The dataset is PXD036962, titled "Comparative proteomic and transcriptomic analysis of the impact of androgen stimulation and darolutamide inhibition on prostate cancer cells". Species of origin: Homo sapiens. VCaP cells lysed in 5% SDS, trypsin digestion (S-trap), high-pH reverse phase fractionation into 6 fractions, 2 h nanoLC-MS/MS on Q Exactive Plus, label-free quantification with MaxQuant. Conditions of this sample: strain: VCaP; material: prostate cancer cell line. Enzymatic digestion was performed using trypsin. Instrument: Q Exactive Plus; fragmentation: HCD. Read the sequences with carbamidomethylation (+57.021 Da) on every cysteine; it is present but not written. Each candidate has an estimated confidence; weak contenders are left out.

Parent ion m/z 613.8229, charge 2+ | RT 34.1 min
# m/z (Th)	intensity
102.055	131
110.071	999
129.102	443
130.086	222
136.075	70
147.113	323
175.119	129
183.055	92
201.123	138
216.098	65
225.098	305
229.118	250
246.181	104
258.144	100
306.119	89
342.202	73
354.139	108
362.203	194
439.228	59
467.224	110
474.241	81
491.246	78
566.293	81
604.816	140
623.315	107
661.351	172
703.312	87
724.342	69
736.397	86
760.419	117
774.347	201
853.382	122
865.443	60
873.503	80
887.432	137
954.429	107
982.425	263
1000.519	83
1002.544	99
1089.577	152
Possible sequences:
* HSEIVGLESQK: high, 99%
Intensity explained: 67%
Backbone bonds with an ion: 9 of 10
Source protein: Chromodomain-helicase-DNA-binding protein 6 (CHD6, Q8TD26)
Protein positions: 2644-2654
Organism: Homo sapiens
Measured neutral mass: 1225.631 Da
Peak labels: 102.06 is imm(E); 110.07 is imm(H); 129.10 is y1-H2O; 130.09 is y1-NH3; 147.11 is y1; 216.10 is int(SQ); 225.10 is b2; 258.14 is y2-NH3; 354.14 is b3; 362.20 is y3; 439.23 is a4; 467.22 is b4; 491.25 is y4; 566.29 is b5; 604.82 is prec-H2O^2; 623.32 is b6; 661.35 is y6; 736.40 is b7; 760.42 is y7; 865.44 is b8; 873.50 is y8; 1002.54 is y9; 1089.58 is y10
Probably co-isolated: VEIIANDQGNR, charge 2, m/z 614.82; its peaks: 175.12 is y1; 229.12 is b2; 342.20 is b3; 474.24 is y4; 703.31 is y6; 774.35 is y7; 887.43 is y8; 1000.52 is y9